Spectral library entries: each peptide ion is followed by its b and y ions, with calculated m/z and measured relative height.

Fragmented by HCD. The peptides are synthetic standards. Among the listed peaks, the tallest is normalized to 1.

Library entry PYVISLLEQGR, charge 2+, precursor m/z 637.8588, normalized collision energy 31
261.123 (1.000) (b2)
802.442 (0.910) (y7)
915.519 (0.860) (b8)
1014.594 (0.770) (y9)
360.192 (0.720) (b3)
602.326 (0.250) (y5)
715.410 (0.210) (y6)
1177.658 (0.210) (y10)
489.242 (0.130) (y4)
473.276 (0.070) (b4)
560.308 (0.040) (b5)
175.119 (0.030) (y1)
232.140 (0.030) (y2)
673.392 (0.010) (b6)

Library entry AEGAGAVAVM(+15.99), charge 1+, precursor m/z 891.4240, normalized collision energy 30
457.204 (1.000) (b6)
556.273 (0.880) (b7)
166.053 (0.790) (y1)
627.310 (0.670) (b8)
265.122 (0.640) (y2)
435.227 (0.480) (y4)
336.159 (0.430) (y3)
386.167 (0.270) (b5)
258.108 (0.260) (b3)
329.146 (0.230) (b4)
691.344 (0.130) (y8)
726.378 (0.120) (b9)
201.087 (0.100) (b2)

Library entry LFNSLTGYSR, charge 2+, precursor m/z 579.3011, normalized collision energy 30
897.442 (1.000) (y8)
583.283 (0.650) (y5)
783.400 (0.350) (y7)
261.160 (0.260) (b2)
696.367 (0.260) (y6)
482.236 (0.250) (y4)
1044.511 (0.130) (y9)
375.203 (0.070) (b3)
175.119 (0.060) (y1)
462.235 (0.060) (b4)
262.151 (0.050) (y2)
425.214 (0.040) (y3)
522.759 (0.020) (y9++)

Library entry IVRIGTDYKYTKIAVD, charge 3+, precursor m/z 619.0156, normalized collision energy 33
755.441 (1.000) (b7)
918.504 (0.230) (b8)
809.440 (0.200) (y7)
811.967 (0.150) (b14++)
719.906 (0.140) (b12++)
233.113 (0.130) (y2)
550.803 (0.120) (y9++)
646.377 (0.100) (y6)
776.448 (0.100) (b13++)
134.045 (0.090) (y1)
605.335 (0.090) (b10++)
469.271 (0.070) (y8++)
1046.599 (0.050) (b9)
369.261 (0.040) (b3)
655.859 (0.040) (b11++)
213.160 (0.030) (b2)
523.803 (0.030) (b9++)
545.329 (0.030) (y5)
937.535 (0.030) (y8)
378.224 (0.020) (b7++)
417.234 (0.020) (y4)
539.366 (0.020) (b5)
640.414 (0.020) (b6)
861.501 (0.020) (b15++)
304.150 (0.010) (y3)
1209.663 (0.010) (b10)

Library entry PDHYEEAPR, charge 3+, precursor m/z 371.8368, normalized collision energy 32
350.146 (1.000) (b3)
272.172 (0.890) (y2)
472.251 (0.840) (y4)
343.209 (0.820) (y3)
175.119 (0.670) (y1)
601.294 (0.540) (y5)
764.357 (0.440) (y6)
513.209 (0.150) (b4)
321.630 (0.140) (b5++)
642.252 (0.110) (b5)
136.589 (0.100) (y2++)
175.577 (0.100) (b3++)
386.151 (0.080) (b6++)
451.212 (0.080) (y7++)
508.725 (0.060) (y8++)
771.294 (0.050) (b6)
213.087 (0.040) (b2)
257.108 (0.040) (b4++)
172.108 (0.020) (y3++)
421.669 (0.010) (b7++)

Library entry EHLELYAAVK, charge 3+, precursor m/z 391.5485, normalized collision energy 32
147.113 (1.000) (y1)
388.255 (0.960) (y4)
380.193 (0.860) (b3)
267.109 (0.810) (b2)
509.235 (0.660) (b4)
246.181 (0.530) (y2)
317.218 (0.360) (y3)
551.319 (0.310) (y5)
622.320 (0.310) (b5)

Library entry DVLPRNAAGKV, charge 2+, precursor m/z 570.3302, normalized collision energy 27
215.103 (1.000) (b2)
695.383 (0.740) (b6)
812.474 (0.620) (y8)
463.283 (0.480) (y9++)
837.458 (0.450) (b8)
894.479 (0.450) (b9)
406.741 (0.430) (y8++)
512.817 (0.420) (y10++)
328.187 (0.280) (b3)
303.203 (0.210) (y3)
511.791 (0.200) (b10++)
246.181 (0.180) (y2)
348.195 (0.180) (b6++)
925.558 (0.120) (y9)
766.421 (0.100) (b7)
374.240 (0.050) (y4)
1022.574 (0.040) (b10)
118.086 (0.030) (y1)
445.277 (0.020) (y5)
559.320 (0.020) (y6)
581.341 (0.020) (b5)
715.421 (0.020) (y7)
383.714 (0.010) (b7++)